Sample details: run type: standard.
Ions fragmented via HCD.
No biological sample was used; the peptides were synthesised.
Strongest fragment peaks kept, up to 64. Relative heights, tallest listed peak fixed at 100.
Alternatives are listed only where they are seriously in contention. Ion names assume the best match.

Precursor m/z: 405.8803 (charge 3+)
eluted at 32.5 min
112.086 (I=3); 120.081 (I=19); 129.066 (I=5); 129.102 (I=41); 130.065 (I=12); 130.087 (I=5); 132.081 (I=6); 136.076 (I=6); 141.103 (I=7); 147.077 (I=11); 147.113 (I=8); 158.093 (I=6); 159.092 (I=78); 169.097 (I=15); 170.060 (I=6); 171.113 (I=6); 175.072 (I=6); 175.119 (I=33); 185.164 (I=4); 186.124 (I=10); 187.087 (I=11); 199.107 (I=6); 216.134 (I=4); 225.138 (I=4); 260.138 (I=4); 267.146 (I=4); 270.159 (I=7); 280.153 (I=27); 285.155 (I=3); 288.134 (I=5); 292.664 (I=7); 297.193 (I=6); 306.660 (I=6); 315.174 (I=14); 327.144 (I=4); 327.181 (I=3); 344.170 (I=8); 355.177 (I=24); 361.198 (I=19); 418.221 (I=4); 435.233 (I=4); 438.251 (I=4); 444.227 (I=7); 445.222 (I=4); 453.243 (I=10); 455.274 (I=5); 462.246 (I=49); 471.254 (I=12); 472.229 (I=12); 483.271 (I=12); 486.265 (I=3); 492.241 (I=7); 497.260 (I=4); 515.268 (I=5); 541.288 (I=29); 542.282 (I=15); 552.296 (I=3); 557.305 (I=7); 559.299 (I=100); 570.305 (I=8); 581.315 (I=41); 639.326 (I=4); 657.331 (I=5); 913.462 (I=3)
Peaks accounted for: 175.119 [y(1) +R], 361.198 [y(2) +W], 462.246 [y(3) +T], 559.299 [y(4) +P], 280.153 [y(4)^2], 913.462 [y(7) +PAW], 175.072 [b(2) +SS], 471.254 [b(5) +KPA], 657.331 [b(6) +W], 158.093 [y(1)-NH3], 344.170 [y(2)-NH3], 445.222 [y(3)-NH3], 541.288 [y(4)-H2O], 285.155 [b(3)-H2O], 453.243 [b(5)-H2O], 639.326 [b(6)-H2O], 147.077 [a(2)], 141.103 [PA-CO internal], 169.097 [PA internal], 171.113 [PT-CO internal], 199.107 [PT internal], 216.134 [SK internal], 260.138 [TW-CO internal], 288.134 [TW internal], 297.193 [KPA internal], 355.177 [PAW internal], 483.271 [KPAW internal], 112.086 [R-NH3 immonium], 159.092 [W immonium]
Best match: SSKPAWPTWR, probability 99%
Formula: C57H82N16O14
Calculated monoisotopic mass: 1214.6196 Da
Error: -0.5 ppm
Cleavages seen: 7 of 9
Order taken from the database: P4-A5